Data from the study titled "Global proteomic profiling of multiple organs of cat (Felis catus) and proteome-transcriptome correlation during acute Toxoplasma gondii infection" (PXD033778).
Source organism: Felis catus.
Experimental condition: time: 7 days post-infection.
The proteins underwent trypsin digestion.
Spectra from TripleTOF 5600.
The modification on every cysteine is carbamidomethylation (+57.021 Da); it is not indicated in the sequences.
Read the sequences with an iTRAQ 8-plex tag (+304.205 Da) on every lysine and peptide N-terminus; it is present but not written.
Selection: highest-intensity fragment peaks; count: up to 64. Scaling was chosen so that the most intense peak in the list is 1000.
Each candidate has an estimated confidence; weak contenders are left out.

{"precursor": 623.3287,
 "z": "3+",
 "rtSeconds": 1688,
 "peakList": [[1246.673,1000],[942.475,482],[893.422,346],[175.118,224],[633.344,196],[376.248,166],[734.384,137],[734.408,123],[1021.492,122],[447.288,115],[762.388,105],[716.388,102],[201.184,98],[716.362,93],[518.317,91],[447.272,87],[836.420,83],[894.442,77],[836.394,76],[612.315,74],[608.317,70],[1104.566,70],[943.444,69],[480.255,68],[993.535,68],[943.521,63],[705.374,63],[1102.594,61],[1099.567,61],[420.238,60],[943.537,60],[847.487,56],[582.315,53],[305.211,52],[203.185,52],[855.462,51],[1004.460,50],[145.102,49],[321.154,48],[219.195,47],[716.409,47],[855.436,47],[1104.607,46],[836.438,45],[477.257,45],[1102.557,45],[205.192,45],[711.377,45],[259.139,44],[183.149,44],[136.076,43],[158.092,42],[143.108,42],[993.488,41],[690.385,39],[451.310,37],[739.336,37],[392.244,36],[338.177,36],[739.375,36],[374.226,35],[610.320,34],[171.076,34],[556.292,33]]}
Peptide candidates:
* AAADTLQGPMQAAYR (prob. 90%)
Modifications: only the fixed ones; Theoretical neutral mass: 1866.9565 Da; Bond coverage: 12 of 14; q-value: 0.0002; Precursor neutral mass: 1866.964 Da; Residues the ladder does not order: P9-M10
Annotated peaks: {"175.118": "y1", "338.177": "y2", "480.255": "y4", "608.317": "y5", "836.420": "y7", "893.422": "y8", "1021.492": "y9", "376.248": "b1", "447.288": "b2", "518.317": "b3", "633.344": "b4", "734.408": "b5", "847.487": "b6", "158.092": "y1-NH3", "321.154": "y2-NH3", "1004.460": "y9-NH3", "716.388": "b5-H2O", "136.076": "Imm-Y", "305.211": "intact tag"}